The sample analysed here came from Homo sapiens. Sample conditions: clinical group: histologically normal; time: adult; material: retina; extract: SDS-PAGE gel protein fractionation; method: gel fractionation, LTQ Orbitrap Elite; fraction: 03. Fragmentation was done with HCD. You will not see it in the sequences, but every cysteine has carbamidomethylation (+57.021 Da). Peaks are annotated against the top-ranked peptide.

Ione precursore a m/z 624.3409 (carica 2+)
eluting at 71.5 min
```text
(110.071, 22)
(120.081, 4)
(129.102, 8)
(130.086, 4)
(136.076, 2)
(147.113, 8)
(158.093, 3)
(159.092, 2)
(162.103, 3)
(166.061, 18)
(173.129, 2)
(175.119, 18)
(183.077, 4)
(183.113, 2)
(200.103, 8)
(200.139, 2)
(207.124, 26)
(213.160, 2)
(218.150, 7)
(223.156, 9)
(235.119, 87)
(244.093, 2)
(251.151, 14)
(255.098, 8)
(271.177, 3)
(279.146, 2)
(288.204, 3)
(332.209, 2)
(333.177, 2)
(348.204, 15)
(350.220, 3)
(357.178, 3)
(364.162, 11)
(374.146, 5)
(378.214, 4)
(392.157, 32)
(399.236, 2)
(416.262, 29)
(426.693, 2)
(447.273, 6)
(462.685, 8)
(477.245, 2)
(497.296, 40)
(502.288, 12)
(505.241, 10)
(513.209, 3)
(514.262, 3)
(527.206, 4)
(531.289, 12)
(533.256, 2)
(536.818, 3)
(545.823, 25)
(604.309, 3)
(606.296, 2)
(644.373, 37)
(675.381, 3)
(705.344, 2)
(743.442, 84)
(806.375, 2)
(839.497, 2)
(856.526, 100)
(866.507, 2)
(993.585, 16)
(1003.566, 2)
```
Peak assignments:
immonium H 110.07
y1-NH3 158.09
y1 175.12
PH-CO internal 207.12
LV internal 213.16
HL-CO internal 223.16
PH internal 235.12
DQ internal 244.09
HL internal 251.15
b2 255.10
y2-NH3 271.18
y2 288.20
PHL internal 348.20
HLV internal 350.22
LDQ internal 357.18
a3 364.16
b3-H2O 374.15
b3 392.16
y3-NH3 399.24
y3 416.26
PHLV internal 447.27
a4 477.25
y8^2 497.30
b4 505.24
y4-NH3 514.26
y4 531.29
y9-H2O^2 536.82
y9^2 545.82
b5 604.31
y5 644.37
PHLVLD internal 675.38
y6 743.44
y7-NH3 839.50
y7 856.53
y8 993.59
Top hit: [+42.0106]-DPHLVLDQLR
Match probability: 0.99
Modifications: acetylation on the N-terminus
Precursor mass error: +0.2 ppm
Intensity explained: 83%
Backbone bonds with an ion: 9 of 9
Residues whose order the peaks leave open: none